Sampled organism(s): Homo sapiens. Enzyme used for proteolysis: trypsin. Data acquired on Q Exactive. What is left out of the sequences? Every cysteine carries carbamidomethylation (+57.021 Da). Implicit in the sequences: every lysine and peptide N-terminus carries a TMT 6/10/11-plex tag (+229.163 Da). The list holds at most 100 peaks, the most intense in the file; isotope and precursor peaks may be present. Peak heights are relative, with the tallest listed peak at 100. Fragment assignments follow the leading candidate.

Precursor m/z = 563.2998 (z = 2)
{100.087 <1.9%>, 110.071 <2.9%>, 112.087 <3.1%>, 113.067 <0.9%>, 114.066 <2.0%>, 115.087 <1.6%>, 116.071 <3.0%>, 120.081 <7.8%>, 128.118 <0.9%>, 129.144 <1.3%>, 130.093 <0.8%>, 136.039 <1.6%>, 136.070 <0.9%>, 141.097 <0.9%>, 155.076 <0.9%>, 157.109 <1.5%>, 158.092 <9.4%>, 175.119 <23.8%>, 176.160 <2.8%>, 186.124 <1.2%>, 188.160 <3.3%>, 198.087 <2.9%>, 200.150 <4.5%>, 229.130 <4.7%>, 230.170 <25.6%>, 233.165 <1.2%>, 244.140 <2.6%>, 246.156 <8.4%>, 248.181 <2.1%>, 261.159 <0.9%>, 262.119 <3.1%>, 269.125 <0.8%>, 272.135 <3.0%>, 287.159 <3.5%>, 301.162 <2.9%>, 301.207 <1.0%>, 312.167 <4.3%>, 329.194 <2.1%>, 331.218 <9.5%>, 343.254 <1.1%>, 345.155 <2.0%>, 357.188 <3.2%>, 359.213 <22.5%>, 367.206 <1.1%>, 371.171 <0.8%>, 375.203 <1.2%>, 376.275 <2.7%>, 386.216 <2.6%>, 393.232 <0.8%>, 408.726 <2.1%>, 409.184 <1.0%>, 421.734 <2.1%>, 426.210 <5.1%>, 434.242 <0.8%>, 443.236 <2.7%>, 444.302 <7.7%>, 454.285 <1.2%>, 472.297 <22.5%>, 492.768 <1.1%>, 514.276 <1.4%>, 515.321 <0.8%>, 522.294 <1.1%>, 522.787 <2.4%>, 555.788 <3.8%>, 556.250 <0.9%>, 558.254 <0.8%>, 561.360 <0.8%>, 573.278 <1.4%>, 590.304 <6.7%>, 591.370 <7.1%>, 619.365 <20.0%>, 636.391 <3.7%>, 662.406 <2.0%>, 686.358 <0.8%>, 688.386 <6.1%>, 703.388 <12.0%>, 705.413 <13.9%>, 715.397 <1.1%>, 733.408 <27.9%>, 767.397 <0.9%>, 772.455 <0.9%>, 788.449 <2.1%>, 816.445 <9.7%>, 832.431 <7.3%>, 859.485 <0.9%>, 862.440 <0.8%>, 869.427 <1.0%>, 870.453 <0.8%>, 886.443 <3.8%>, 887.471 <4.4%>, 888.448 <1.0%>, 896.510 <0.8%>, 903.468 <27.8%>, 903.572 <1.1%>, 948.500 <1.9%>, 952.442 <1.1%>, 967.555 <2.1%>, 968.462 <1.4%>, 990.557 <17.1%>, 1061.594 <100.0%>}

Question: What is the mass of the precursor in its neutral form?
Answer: That works out to 1124.585 Da: (m/z − 1.00728) × 2.

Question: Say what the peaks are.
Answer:
| m/z | ion |
|---|---|
| 175.12 | y(1) |
| 246.16 | y(2) |
| 359.21 | b(1) |
| 472.30 | b(2) |
| 619.37 | b(3) |
| 733.41 | b(4) |
| 157.11 | y(1)-H2O |
| 158.09 | y(1)-NH3 |
| 229.13 | y(2)-NH3 |
| 329.19 | y(3)-CH4SO |
| 443.24 | y(4)-CH4SO |
| 590.30 | y(5)-CH4SO |
| 703.39 | y(6)-CH4SO |
| 454.29 | b(2)-H2O |
| 715.40 | b(4)-H2O |
| 816.45 | b(5)-CH4SO |
| 862.44 | b(5)-H2O |
| 331.22 | a(1) |
| 444.30 | a(2) |
| 591.37 | a(3) |
| 705.41 | a(4) |
| 375.20 | int. IFN |
| 112.09 | immonium R-NH3 |
| 120.08 | immonium F |
| 230.17 | whole tag |
| 129.14 | reporter |

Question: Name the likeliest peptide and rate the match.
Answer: EIFNM(ox)AR
Match confidence: near certain

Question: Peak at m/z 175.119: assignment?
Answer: The peak at m/z 175.119 comes from y(1), that is, the last residue (R), charge 1+.

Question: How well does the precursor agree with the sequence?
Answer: Against the calculated m/z of 563.2998, the error is -0.1 ppm.